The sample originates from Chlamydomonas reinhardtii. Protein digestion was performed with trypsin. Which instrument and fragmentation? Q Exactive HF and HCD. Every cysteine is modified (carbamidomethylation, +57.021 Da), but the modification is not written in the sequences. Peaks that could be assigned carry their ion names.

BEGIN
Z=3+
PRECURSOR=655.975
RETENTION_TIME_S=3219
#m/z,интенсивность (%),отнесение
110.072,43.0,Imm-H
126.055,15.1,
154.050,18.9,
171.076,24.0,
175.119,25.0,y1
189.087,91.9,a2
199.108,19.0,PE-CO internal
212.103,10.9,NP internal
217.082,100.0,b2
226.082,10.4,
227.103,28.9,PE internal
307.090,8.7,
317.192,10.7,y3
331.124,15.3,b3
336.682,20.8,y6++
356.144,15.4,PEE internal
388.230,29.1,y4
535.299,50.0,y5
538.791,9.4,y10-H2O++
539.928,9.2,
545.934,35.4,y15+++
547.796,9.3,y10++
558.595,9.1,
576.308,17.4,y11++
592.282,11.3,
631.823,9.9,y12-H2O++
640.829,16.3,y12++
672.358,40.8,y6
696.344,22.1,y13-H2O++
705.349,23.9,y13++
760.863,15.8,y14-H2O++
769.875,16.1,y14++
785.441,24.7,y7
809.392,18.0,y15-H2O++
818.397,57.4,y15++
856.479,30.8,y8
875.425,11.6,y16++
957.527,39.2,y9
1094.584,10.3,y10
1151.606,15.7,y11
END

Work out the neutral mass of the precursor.
Neutral mass: 1964.903 Da; formula: (m/z − 1.00728) × 3.

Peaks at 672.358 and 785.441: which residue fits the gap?
The spacing comes out at 113.083. That corresponds to leucine or isoleucine (L/I), residue mass 113.084.

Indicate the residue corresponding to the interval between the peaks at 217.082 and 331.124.
A difference of 114.042 is observed; it matches asparagine (N), residue mass 114.043.

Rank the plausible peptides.
SENPEEEGHTALHFAAAR
Chance of being right: 0.99